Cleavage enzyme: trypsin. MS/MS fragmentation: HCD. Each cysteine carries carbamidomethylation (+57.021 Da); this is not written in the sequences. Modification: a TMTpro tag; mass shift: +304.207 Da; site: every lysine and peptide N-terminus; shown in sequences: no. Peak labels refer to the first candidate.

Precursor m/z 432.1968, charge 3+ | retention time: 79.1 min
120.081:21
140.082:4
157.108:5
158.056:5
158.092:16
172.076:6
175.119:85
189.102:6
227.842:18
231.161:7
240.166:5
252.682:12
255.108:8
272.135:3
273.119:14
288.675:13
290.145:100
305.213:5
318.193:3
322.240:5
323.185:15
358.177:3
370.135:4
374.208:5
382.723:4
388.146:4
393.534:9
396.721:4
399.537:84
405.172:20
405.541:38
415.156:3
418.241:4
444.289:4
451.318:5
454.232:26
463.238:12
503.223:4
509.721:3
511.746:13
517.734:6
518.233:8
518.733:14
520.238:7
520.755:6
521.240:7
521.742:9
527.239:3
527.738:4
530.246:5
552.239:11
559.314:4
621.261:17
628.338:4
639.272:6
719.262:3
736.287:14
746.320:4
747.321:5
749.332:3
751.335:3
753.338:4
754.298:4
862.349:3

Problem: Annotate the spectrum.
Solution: y1 = 175.119 | y2 = 290.145 | y3 = 405.172 | y4 = 552.239 | b1(2+) = 231.161 | b2(2+) = 288.675 | b5(2+) = 503.223 | y1-H2O = 157.108 | y1-NH3 = 158.092 | y2-H2O = 272.135 | y2-NH3 = 273.119 | y3-NH3 = 388.146 | y5-H3PO4 = 621.261 | y6-H3PO4 = 736.287 | b2-NH3 = 559.314 | b3-H3PO4(2+) = 323.185 | b4-H3PO4(2+) = 396.721 | b5-H3PO4(2+) = 454.232 | b6-H3PO4(2+) = 511.746 | prec-H3PO4(3+) = 399.537 | Imm-F = 120.081 | whole tag = 305.213

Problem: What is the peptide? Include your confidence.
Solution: {"RDS[Phospho]FDDR": "99%"}